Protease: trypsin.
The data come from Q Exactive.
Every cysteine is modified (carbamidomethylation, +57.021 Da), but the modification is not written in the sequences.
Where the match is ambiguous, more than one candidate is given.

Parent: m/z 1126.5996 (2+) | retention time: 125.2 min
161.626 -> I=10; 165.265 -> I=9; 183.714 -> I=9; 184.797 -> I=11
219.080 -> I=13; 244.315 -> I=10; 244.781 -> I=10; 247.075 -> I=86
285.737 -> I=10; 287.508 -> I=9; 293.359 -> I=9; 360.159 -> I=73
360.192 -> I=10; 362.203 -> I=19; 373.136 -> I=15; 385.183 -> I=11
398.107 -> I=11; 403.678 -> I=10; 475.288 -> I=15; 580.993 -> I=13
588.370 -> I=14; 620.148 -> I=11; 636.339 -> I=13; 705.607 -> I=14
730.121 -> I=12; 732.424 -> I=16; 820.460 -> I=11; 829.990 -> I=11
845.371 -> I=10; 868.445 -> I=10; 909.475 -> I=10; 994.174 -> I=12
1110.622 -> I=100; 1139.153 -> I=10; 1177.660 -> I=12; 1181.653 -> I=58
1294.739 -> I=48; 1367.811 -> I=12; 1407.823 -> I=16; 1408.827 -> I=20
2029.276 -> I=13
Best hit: DMLINEEILAPVYYIIGGTK [probable]
Elemental formula: C104H166N22O31S; Theoretical neutral mass: 2251.1810 Da; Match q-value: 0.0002; Order not shown by the fragments: D1-M2, I4-E7, P11-Y14, G17-K20
Annotated peaks:
362.203: y4
475.288: y5
588.370: y6
1110.622: y10
1181.653: y11
1294.739: y12
1407.823: y13
247.075: b2
360.159: b3
845.371: b7
219.080: a2
360.192: int PVY
373.136: int NEE
636.339: int PVYYI
1408.827: y13 13C